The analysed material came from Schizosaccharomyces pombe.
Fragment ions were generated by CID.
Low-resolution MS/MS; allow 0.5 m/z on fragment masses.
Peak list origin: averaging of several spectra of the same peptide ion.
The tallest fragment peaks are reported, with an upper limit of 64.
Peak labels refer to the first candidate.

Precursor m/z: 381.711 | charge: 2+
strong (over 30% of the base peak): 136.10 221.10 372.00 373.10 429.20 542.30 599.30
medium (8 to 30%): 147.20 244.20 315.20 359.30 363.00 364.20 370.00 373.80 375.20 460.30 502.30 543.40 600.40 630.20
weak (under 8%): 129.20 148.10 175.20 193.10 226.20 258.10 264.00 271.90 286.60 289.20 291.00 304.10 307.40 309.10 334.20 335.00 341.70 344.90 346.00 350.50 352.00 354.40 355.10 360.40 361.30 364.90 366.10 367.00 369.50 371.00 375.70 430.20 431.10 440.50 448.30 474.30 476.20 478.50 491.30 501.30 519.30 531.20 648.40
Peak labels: 147.20 y1+, 244.20 y2+, 315.20 y3+, 429.20 y4+, 542.30 y5+, 599.30 y6+, 221.10 b2+, 334.20 b3+, 448.30 b4+, 519.30 b5+, 226.20 y2-H2O+, 501.30 b5-H2O+, 502.30 b5-NH3+, 193.10 a2+, 373.10 prec-H2O++, 543.40 y5+ iso1, 600.40 y6+ iso1
Best candidate: YGLNAPK - confident
Mods: none
Elemental formula: C35H55N9O10
Calculated mass: 761.4072 Da
Cleavages seen: 6 of 6
Protein: 3-isopropylmalate dehydrogenase (leu1, P18869)